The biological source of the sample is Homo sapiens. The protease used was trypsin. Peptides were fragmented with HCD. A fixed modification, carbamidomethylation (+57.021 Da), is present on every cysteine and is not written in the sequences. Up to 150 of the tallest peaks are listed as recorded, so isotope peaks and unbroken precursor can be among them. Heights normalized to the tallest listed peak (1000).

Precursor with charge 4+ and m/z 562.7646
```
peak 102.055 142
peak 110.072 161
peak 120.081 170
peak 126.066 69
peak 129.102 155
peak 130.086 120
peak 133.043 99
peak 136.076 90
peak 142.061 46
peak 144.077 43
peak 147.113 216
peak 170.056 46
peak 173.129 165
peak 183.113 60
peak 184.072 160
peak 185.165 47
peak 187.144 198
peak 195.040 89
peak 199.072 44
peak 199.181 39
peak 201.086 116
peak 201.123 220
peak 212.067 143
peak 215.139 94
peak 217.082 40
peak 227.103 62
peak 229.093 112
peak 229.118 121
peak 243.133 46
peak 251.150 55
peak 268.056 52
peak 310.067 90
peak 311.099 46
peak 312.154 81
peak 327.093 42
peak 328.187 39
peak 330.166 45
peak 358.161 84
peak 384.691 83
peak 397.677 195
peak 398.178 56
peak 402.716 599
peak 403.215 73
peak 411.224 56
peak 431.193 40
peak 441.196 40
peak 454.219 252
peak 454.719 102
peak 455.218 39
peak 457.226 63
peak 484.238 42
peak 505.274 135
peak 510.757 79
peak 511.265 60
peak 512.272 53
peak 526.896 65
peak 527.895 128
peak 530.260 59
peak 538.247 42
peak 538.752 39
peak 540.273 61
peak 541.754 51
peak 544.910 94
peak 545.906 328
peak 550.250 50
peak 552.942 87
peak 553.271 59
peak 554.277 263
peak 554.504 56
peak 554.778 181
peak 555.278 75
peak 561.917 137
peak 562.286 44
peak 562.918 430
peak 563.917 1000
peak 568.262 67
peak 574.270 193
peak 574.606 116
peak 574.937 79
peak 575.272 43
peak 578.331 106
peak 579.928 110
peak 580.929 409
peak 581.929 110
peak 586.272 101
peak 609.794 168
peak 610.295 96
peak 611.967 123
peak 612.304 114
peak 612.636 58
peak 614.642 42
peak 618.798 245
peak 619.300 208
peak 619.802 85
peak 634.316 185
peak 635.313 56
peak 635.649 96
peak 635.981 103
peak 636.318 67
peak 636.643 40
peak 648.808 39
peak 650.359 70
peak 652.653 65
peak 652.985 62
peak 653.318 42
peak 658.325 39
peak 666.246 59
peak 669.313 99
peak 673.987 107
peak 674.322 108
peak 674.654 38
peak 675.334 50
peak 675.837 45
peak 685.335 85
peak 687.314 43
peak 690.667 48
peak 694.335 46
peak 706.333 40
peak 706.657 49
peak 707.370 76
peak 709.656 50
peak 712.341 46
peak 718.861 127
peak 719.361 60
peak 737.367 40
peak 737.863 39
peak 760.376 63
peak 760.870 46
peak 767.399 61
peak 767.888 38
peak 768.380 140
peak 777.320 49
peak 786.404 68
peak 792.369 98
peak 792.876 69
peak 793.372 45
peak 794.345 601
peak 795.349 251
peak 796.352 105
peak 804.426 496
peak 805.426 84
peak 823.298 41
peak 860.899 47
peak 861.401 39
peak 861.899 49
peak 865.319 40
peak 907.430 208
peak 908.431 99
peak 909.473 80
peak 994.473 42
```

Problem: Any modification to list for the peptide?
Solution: Yes, this peptide has oxidation on M7.

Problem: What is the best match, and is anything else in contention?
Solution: NNDALHM(+15.99)SLESLICESRDK
Chance of being right: 0.99

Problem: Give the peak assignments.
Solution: 102.06 is Imm-E, 110.07 is Imm-H, 129.10 is y(1)-H2O, 130.09 is y(1)-NH3, 133.04 is Imm-C(cam), 147.11 is y(1), 212.07 is b(2)-NH3, 229.09 is b(2), 312.15 is internal SLE-H2O, 327.09 is b(3)-NH3, 330.17 is internal SLE, 397.68 is y(6)^2+, 398.18 is y(6)^2+ isotope, 454.22 is y(7)^2+, 454.72 is y(7)^2+ isotope, 455.22 is y(7)^2+ 2nd isotope, 505.27 is y(4), 510.76 is y(8)^2+, 554.28 is y(9)^2+, 554.78 is y(9)^2+ isotope, 555.28 is y(9)^2+ 2nd isotope, 574.27 is y(14)^3+, 574.61 is y(14)^3+ isotope, 574.94 is y(14)^3+ 2nd isotope, 575.27 is y(14)^3+ 3rd isotope, 609.79 is y(10)-H2O^2+, 610.30 is y(10)-H2O^2+ isotope, 611.97 is y(15)^3+, 612.30 is y(15)^3+ isotope, 612.64 is y(15)^3+ 2nd isotope, 618.80 is y(10)^2+, 619.30 is y(10)^2+ isotope, 619.80 is y(10)^2+ 2nd isotope, 634.32 is y(5), 635.65 is y(16)^3+, 635.98 is y(16)^3+ isotope, 636.32 is y(16)^3+ 2nd isotope, 673.99 is y(17)^3+, 674.32 is y(17)^3+ isotope, 674.65 is y(17)^3+ 2nd isotope, 675.33 is y(11)^2+, 675.84 is y(11)^2+ isotope, 718.86 is y(12)^2+, 719.36 is y(12)^2+ isotope, 760.38 is y(13)-CH4SO^2+, 777.32 is y(6)-NH3, 792.37 is y(13)^2+, 792.88 is y(13)^2+ isotope, 793.37 is y(13)^2+ 2nd isotope, 794.35 is y(6), 795.35 is y(6) isotope, 796.35 is y(6) 2nd isotope, 860.90 is y(14)^2+, 861.40 is y(14)^2+ isotope, 861.90 is y(14)^2+ 2nd isotope, 907.43 is y(7), 908.43 is y(7) isotope
Likely also present: VEVEEVTVPEGFVQK (3+, m/z 563.63): 229.12 is b(2), 328.19 is b(3), 457.23 is b(4), 578.33 is y(5), 586.27 is b(5), 685.34 is b(6), 707.37 is y(6), 804.43 is y(7)